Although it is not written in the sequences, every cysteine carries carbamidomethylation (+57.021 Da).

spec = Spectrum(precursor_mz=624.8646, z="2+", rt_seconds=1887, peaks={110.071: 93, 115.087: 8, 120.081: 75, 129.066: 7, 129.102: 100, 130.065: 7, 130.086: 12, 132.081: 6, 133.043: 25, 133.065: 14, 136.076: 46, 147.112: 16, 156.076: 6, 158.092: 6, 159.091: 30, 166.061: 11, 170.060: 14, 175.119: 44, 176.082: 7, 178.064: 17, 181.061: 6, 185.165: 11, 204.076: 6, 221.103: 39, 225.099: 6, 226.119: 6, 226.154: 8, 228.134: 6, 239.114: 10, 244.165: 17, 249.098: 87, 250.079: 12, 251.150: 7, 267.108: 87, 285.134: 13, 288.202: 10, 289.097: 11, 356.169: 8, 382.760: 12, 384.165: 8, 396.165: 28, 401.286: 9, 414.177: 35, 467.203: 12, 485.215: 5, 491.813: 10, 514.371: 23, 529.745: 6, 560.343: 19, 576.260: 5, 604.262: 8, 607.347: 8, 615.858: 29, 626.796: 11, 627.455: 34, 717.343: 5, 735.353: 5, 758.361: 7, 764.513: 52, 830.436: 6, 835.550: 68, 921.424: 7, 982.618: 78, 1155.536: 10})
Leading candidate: EHFAHLLILR (confidence 99%)
Mods: none; Chemical formula: C59H93N17O13; Calculated mass: 1247.7139 Da; Intensity explained: 63%; Protein: Alpha-1-acid glycoprotein 1 (ORM1, P02763); Protein's organism: Homo sapiens; Neutral mass: 1247.715 Da
Fragment ions: 110.071 -> imm(H) | 120.081 -> imm(F) | 158.092 -> y1-NH3+ | 175.119 -> y1+ | 239.114 -> a2+ | 249.098 -> b2-H2O+ | 251.150 -> internal HL | 267.108 -> b2+ | 285.134 -> internal HF | 288.202 -> y2+ | 356.169 -> internal HFA | 382.760 -> y6++ | 396.165 -> b3-H2O+ | 401.286 -> y3+ | 414.177 -> b3+ | 467.203 -> b4-H2O+ | 485.215 -> b4+ | 491.813 -> y8++ | 514.371 -> y4+ | 560.343 -> y9++ | 604.262 -> b5-H2O+ | 615.858 -> parent-H2O++ | 627.455 -> y5+ | 717.343 -> b6-H2O+ | 735.353 -> b6+ | 764.513 -> y6+ | 830.436 -> b7-H2O+ | 835.550 -> y7+ | 982.618 -> y8+

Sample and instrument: organism=Homo sapiens. Experimental condition: material: urine; clinical group: healthy; extract: protein fraction (ultrafiltration retentate, digested); fraction: fraction 7-9; method: LC-MS/MS, Q Exactive. Fragmented using HCD.